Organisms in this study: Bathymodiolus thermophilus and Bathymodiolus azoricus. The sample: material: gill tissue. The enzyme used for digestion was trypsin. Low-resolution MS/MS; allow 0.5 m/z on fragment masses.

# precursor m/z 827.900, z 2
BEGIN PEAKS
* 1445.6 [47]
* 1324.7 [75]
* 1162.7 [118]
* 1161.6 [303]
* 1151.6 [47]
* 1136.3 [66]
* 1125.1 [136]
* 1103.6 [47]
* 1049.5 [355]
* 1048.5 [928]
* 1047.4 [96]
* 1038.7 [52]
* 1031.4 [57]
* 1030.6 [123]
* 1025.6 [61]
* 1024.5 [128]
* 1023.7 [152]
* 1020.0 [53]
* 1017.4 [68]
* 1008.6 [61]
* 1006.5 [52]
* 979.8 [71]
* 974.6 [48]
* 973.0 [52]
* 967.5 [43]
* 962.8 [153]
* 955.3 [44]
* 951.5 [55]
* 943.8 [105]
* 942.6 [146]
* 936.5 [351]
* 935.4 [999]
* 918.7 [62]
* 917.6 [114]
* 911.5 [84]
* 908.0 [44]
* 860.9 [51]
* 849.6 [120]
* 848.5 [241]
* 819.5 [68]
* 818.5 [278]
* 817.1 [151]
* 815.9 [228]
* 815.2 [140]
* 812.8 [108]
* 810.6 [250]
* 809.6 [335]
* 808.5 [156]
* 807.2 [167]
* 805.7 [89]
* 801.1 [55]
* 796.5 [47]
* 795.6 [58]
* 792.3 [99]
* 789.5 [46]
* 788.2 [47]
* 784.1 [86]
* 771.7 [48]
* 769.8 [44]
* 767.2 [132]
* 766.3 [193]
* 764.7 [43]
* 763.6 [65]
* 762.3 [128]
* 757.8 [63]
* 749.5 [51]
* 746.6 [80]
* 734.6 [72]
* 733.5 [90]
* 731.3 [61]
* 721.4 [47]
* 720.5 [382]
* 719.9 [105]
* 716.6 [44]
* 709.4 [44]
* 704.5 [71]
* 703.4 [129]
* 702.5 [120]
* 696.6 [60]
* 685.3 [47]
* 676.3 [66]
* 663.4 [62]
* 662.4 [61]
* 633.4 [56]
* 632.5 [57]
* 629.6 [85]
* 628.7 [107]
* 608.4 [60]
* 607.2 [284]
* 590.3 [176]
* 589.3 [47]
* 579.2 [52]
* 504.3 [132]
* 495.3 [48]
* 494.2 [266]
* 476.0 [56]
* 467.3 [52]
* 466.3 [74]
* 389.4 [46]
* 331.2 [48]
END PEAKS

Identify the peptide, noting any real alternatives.
  DTNYIISDTQDTIR (confidence 99%)

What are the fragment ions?
b3+	331.2
y3+	389.4
a4+	466.3
b4+	494.2
b4+ iso1	495.3
y4+	504.3
a5+	579.2
b5-H2O+	589.3
b5-NH3+	590.3
b5+	607.2
b5+ iso1	608.4
y5+	632.5
b6-H2O+	702.5
b6-NH3+	703.4
b6-NH3+ iso1	704.5
y12++	719.9
b6+	720.5
b6+ iso1	721.4
y6+	733.5
b7-H2O+	789.5
b7+	807.2
y7+	848.5
y7+ iso1	849.6
y8+	935.4
y8+ iso1	936.5
b9-NH3+	1006.5
b9+	1023.7
y9-H2O+	1030.6
y9+	1048.5
y9+ iso1	1049.5
b10+	1151.6
y10+	1161.6
y10+ iso1	1162.7
y11+	1324.7